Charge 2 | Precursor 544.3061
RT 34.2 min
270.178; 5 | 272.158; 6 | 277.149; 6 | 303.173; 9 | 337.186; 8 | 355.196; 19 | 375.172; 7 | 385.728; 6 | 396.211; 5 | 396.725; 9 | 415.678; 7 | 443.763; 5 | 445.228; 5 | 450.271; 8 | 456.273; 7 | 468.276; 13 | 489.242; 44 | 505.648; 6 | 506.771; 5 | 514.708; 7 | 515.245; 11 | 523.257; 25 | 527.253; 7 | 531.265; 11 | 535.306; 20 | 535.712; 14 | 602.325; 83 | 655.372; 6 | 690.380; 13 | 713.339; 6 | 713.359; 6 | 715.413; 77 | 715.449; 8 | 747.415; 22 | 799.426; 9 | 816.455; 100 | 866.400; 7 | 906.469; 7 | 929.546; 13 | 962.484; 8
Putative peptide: SALTLLDAQR 99%
Molecular formula: C46H82N14O16 | Precursor mass error: -5.2 ppm | Matched intensity: 62% | Bonds covered: 6 of 9 | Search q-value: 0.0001 | Protein's organism: Caulobacter vibrioides | Specificity: one end was not made by the enzyme | Stretches of unproven order: S1-A2, D7-A8, Q9-R10
Fragment matches:
m/z 272.158: b3
m/z 303.173: y2
m/z 355.196: b4-H2O
m/z 456.273: y8-H2O^2
m/z 468.276: b5-H2O
m/z 489.242: y4
m/z 535.306: precursor-H2O^2
m/z 602.325: y5
m/z 715.413: y6
m/z 799.426: y7-NH3
m/z 816.455: y7
m/z 929.546: y8

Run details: The sample analysed here came from Caulobacter vibrioides NA1000. Recorded for this sample: strain: NA1000; medium: PYE. Digestion: trypsin. MS used: timsTOF Pro.